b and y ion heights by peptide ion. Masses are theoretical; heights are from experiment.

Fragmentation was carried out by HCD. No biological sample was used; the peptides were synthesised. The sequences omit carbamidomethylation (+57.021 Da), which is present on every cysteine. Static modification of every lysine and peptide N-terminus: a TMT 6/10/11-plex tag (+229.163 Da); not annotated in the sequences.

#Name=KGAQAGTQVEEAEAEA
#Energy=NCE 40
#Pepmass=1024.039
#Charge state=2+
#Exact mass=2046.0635
| mass | intensity | label |
| :-: | :-: | :-: |
| 600.859 | 100 | b8^2 |
| 714.914 | 32 | b10^2 |
| 650.393 | 28 | b9^2 |
| 779.435 | 18 | b11^2 |
| 843.545 | 12 | b4 |
| 587.428 | 8 | b1 |
| 1072.651 | 7 | b7 |
| 1200.710 | 7 | b8 |
| 914.582 | 6 | b5 |
| 971.604 | 6 | b6 |
| 644.450 | 5 | b2 |
| 814.954 | 4 | b12^2 |
| 1299.779 | 2 | b9 |
| 219.098 | 1 | y2 |
| 290.135 | 1 | y3 |
| 879.475 | 1 | b13^2 |
| 1428.821 | 1 | b10 |

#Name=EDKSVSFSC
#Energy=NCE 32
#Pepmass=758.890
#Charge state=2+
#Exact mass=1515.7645
| mass | intensity | label |
| :-: | :-: | :-: |
| 669.869 | 100 | b8^2 |
| 626.353 | 91 | b7^2 |
| 552.819 | 81 | b6^2 |
| 474.240 | 67 | b2 |
| 509.303 | 61 | b5^2 |
| 266.081 | 46 | y2 |
| 179.048 | 33 | y1 |
| 1043.539 | 29 | y7 |
| 459.768 | 22 | b4^2 |
| 359.213 | 21 | b1 |
| 1017.598 | 11 | b5 |
| 413.149 | 10 | y3 |
| 831.498 | 8 | b3 |
| 918.530 | 8 | b4 |
| 1104.630 | 8 | b6 |
| 1158.566 | 8 | y8 |

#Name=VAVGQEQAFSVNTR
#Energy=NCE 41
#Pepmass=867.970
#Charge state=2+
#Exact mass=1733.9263
| mass | intensity | label |
| :-: | :-: | :-: |
| 329.239 | 100 | b1 |
| 400.276 | 95 | b2 |
| 175.119 | 40 | y1 |
| 499.344 | 40 | b3 |
| 684.424 | 22 | b5 |
| 556.366 | 19 | b4 |
| 813.467 | 16 | b6 |
| 276.167 | 13 | y2 |
| 390.210 | 10 | y3 |
| 941.525 | 10 | b7 |
| 576.310 | 9 | y5 |
| 922.474 | 9 | y8 |
| 1236.597 | 9 | y11 |
| 1406.702 | 8 | y13 |
| 489.278 | 7 | y4 |
| 723.378 | 6 | y6 |
| 794.416 | 6 | y7 |
| 1012.562 | 6 | b8 |
| 1335.665 | 4 | y12 |
| 1051.517 | 3 | y9 |
| 1159.631 | 2 | b9 |
| 1179.575 | 2 | y10 |
| 1560.822 | 2 | b13 |

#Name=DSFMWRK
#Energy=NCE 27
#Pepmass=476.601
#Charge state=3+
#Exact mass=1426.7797
| mass | intensity | label |
| :-: | :-: | :-: |
| 542.302 | 100 | y6^2 |
| 376.276 | 67 | y1 |
| 579.298 | 57 | b3 |
| 345.197 | 50 | b1 |
| 710.338 | 40 | b4 |
| 526.763 | 24 | b6^2 |
| 432.229 | 17 | b2 |
| 359.732 | 8 | y3^2 |
| 425.252 | 6 | y4^2 |
| 498.786 | 6 | y5^2 |
| 266.692 | 5 | y2^2 |
| 896.417 | 4 | b5 |

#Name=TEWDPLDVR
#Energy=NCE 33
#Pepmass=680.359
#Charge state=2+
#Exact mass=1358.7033
| mass | intensity | label |
| :-: | :-: | :-: |
| 274.187 | 100 | y2 |
| 599.351 | 43 | y5 |
| 761.367 | 43 | b4 |
| 1086.531 | 15 | b7 |
| 175.119 | 9 | y1 |
| 460.260 | 8 | b2 |
| 331.218 | 4 | b1 |
| 646.340 | 3 | b3 |
| 389.214 | 1 | y3 |